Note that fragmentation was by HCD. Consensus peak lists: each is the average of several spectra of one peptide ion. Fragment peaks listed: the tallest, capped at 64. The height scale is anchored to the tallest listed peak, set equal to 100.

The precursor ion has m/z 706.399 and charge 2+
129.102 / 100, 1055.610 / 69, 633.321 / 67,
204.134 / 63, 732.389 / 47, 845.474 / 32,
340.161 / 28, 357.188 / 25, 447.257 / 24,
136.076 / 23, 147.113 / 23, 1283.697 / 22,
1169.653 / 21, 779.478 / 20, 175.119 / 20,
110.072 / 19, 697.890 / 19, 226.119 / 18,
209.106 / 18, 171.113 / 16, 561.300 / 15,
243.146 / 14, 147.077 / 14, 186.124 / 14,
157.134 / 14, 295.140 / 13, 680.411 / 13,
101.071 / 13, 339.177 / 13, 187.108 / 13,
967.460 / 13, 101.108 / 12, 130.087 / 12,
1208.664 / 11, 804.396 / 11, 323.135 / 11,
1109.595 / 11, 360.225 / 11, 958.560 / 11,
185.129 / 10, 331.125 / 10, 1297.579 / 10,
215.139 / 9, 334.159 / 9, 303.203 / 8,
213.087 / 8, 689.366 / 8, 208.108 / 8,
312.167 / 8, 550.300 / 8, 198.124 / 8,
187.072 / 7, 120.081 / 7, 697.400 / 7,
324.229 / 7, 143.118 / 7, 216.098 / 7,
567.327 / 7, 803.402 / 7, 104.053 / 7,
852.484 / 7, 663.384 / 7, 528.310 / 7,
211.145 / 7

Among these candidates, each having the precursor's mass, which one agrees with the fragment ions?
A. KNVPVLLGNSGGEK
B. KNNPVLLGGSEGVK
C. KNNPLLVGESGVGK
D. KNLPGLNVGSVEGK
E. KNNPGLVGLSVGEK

Answer: C

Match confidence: very high
Matched peaks:
mz,ion
147.113,y1
204.134,y2
303.203,y3
360.225,y4
447.257,y5
633.321,y7
732.389,y8
845.474,y9
958.560,y10
1055.610,y11
528.310,y11++
1169.653,y12
1283.697,y13
243.146,b2
357.188,b3
567.327,b5
680.411,b6
779.478,b7
1109.595,b11
1208.664,b12
129.102,y1-H2O
130.087,y1-NH3
186.124,y2-H2O
187.108,y2-NH3
226.119,b2-NH3
339.177,b3-H2O
340.161,b3-NH3
550.300,b5-NH3
663.384,b6-NH3
101.108,a1
697.400,prec-H2O++
697.890,prec-NH3++
187.072,internal GE
211.145,internal PL
324.229,internal PLL
331.125,internal GESG